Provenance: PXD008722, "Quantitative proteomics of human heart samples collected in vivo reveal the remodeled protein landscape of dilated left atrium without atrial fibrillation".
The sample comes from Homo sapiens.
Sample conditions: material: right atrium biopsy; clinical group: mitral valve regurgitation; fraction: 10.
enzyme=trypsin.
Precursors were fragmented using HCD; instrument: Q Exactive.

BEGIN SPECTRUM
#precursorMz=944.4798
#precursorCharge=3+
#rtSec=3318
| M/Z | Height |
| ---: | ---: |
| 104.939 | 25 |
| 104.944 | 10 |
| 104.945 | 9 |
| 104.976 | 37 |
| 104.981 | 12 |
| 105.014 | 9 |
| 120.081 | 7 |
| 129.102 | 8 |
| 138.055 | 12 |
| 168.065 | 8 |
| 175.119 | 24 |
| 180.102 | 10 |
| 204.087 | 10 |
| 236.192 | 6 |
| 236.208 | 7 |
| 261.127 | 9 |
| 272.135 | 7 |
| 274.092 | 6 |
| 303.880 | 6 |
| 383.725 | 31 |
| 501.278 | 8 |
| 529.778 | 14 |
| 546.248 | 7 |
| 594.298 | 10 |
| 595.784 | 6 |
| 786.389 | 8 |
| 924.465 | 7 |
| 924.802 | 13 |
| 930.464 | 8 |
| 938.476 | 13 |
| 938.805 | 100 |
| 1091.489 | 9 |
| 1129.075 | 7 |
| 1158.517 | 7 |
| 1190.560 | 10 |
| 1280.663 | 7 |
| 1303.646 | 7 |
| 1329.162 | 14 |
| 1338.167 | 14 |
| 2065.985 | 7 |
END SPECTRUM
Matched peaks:
y1 +R 175.119
y6^2 383.725
y8^2 +YE 529.778
y9^2 +E 594.298
y20^2 1129.075
y23^2 +GFV 1280.663
y24^2 +D 1338.167
b2 +RD 272.135
b11 1091.489
b11^2 546.248
b12 +V 1190.560
b12^2 595.784
b13 +L 1303.646
b19 2065.985
b24^2 1329.162
precursor-H2O^3 938.476
precursor-NH3^3 938.805
F immonium 120.081
First choice: RDGFVMGEGAAVLVLEEYEHAVQRR, 90%
Elemental formula: C123H195N37O38S
Calculated monoisotopic mass: 2830.4184 Da
Mass error: -0.3 ppm
Cleavages seen: 10 of 24
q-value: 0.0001
Measured neutral mass: 2830.418 Da
Residues whose order the peaks leave open: G3-V5, M6-A11, V14-E16, Y18-E19, H20-R24